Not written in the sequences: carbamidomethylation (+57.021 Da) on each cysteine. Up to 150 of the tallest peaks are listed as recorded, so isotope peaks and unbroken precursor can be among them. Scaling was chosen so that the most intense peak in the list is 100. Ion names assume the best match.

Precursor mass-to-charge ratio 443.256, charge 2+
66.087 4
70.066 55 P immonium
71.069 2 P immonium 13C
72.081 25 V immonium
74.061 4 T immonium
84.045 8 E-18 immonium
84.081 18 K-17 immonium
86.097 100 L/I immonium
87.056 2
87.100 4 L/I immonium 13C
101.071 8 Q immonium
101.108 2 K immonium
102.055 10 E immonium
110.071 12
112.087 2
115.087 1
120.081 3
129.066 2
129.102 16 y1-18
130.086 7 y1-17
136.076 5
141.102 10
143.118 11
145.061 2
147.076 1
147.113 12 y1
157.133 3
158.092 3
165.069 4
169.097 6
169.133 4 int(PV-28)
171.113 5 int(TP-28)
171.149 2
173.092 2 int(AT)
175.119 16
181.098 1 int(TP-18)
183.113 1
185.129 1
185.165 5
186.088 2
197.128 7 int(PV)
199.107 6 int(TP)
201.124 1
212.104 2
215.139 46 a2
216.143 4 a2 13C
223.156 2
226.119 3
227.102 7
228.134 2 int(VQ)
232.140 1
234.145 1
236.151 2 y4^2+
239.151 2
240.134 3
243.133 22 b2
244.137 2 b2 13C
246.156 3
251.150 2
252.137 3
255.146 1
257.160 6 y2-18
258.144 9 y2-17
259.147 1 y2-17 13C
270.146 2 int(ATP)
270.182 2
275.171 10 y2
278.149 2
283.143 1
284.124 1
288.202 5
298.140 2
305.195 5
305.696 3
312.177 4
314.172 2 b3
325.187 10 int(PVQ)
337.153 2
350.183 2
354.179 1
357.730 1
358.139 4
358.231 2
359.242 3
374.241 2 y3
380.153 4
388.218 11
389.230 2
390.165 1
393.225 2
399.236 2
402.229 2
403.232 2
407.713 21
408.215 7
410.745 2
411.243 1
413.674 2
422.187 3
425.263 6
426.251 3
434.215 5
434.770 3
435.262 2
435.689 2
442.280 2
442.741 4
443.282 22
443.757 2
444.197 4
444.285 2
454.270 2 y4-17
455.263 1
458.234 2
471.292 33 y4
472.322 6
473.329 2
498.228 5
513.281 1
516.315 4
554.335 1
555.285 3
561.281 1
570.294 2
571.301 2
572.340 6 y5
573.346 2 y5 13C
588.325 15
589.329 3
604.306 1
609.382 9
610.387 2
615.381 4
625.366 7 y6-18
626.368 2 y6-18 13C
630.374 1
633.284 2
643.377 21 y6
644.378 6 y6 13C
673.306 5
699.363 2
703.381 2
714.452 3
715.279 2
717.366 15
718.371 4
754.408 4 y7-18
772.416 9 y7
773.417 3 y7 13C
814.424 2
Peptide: LEATPVQK
Match confidence: confident, 99%
Monoisotopic mass: 884.4967 Da; Matched intensity: 56%; Bonds covered: 7 of 7; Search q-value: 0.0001; Neutral mass: 884.497 Da; Order taken from the database: none
Probably mixed in: APEYLHR, 2+, precursor 443.23. Ions: b2 169.097, y1 175.119, b3 298.140, y2 312.177, y3 425.263, y4 588.325, y5 717.366, y6 814.424

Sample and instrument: Source organism: Mus musculus. Digest: trypsin. Fragmentation was carried out by HCD, with Q Exactive Plus as the instrument.